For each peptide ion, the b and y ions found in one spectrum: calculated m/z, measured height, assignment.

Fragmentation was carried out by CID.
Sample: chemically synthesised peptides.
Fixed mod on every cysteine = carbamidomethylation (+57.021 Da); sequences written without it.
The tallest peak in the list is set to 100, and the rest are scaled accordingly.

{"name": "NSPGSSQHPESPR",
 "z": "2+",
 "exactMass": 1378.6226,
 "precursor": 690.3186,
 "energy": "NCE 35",
 "mass_to_charge": [202.082,272.172,299.135,356.156,359.204,398.173,425.712,443.188,469.228,488.246,511.220,512.744,530.221,541.255,554.736,585.299,589.781,633.297,658.279,722.358,795.338,850.417,892.391,937.449,1021.433,1024.481,1081.502,1108.465,1178.555,1205.518,1265.587],
 "intensity": [1,3,1,1,7,1,1,1,1,1,1,1,1,2,1,48,100,7,3,12,24,3,1,5,6,2,3,3,6,1,1],
 "ion": ["b2","y2","b3","b4","y3","b8²⁺","y7²⁺","b5","y8²⁺","y4","b10²⁺","y9²⁺","b6","y10²⁺","b11²⁺","y5","y11²⁺","y12²⁺","b7","y6","b8","y7","b9","y8","b10","y9","y10","b11","y11","b12","y12"]}

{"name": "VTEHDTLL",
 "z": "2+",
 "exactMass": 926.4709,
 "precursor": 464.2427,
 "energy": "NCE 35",
 "mass_to_charge": [132.102,201.123,234.116,245.186,330.166,342.153,346.234,364.185,398.695,414.709,467.225,582.252,598.320,683.299,727.362,796.384,828.410],
 "intensity": [4,2,1,7,1,1,1,1,23,1,1,2,1,14,6,100,3],
 "ion": ["y1","b2","b4²⁺","y2","b3","b6²⁺","y3","y6²⁺","b7²⁺","y7²⁺","b4","b5","y5","b6","y6","b7","y7"]}

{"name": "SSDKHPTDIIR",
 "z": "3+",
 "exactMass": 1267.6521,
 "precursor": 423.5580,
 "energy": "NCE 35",
 "mass_to_charge": [175.071,175.119,201.147,278.130,288.203,290.098,326.656,357.711,377.180,401.287,426.240,434.693,490.288,491.235,516.314,547.777,547.801,555.252,591.317,617.362,652.305,714.414,753.353,851.473,868.380,981.464],
 "intensity": [6,6,1,2,2,2,1,100,6,9,2,3,8,2,21,14,14,9,7,9,1,9,1,2,1,1],
 "ion": ["b2","y1","y3²⁺","b5²⁺","y2","b3","b6²⁺","y6²⁺","b7²⁺","y3","y7²⁺","b8²⁺","y8²⁺","b9²⁺","y4","b10²⁺","y9²⁺","b5","y10²⁺","y5","b6","y6","b7","y7","b8","b9"]}

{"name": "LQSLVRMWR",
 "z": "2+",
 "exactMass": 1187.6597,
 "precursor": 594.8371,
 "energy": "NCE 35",
 "mass_to_charge": [175.119,242.150,324.674,329.182,349.221,361.198,374.208,430.750,442.266,474.266,492.239,538.295,541.334,648.340,697.436,747.408,828.476,860.492,947.524,1014.555,1075.583],
 "intensity": [14,29,7,12,5,12,8,18,10,23,38,100,34,7,20,8,21,4,21,53,1],
 "ion": ["y1","b2","y4²⁺","b3","b6²⁺","y2","y5²⁺","y6²⁺","b4","y7²⁺","y3","y8²⁺","b5","y4","b6","y5","b7","y6","y7","b8","y8"]}

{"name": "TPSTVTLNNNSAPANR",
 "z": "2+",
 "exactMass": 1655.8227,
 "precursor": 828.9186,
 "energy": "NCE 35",
 "mass_to_charge": [286.140,289.162,360.199,387.187,422.207,457.252,479.228,486.256,528.289,535.771,586.294,587.304,615.321,635.829,686.352,700.388,729.364,778.395,814.430,843.407,928.473,957.450,1042.516,1070.534,1129.548,1171.581,1200.585,1270.650,1297.638,1368.675,1371.698,1458.729,1482.718],
 "intensity": [1,3,1,2,1,100,1,7,17,1,1,5,13,1,1,4,13,8,4,17,3,52,5,24,6,61,30,9,1,2,5,3,3],
 "ion": ["b3","y2","y3","b4","y8²⁺","y4","y9²⁺","b5","y5","y10²⁺","y11²⁺","b6","y6","y12²⁺","y13²⁺","b7","y7","y15²⁺","b8","y8","b9","y9","b10","y10","b11","y11","b12","y12","b13","b14","y13","y14","b15"]}

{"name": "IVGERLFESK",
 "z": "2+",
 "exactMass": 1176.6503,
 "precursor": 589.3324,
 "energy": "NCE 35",
 "mass_to_charge": [213.160,234.145,270.181,363.187,390.224,399.224,408.242,454.745,472.764,483.256,510.256,516.280,532.790,555.325,623.340,668.409,779.441,815.477,908.484,944.520,965.505,1031.552,1064.573],
 "intensity": [6,35,1,4,1,2,1,1,1,17,4,1,20,6,3,5,8,14,1,100,43,18,3],
 "ion": ["b2","y2","b3","y3","y6²⁺","b4","b7²⁺","y7²⁺","b8²⁺","y8²⁺","y4","b9²⁺","y9²⁺","b5","y5","b6","y6","b7","y7","b8","y8","b9","y9"]}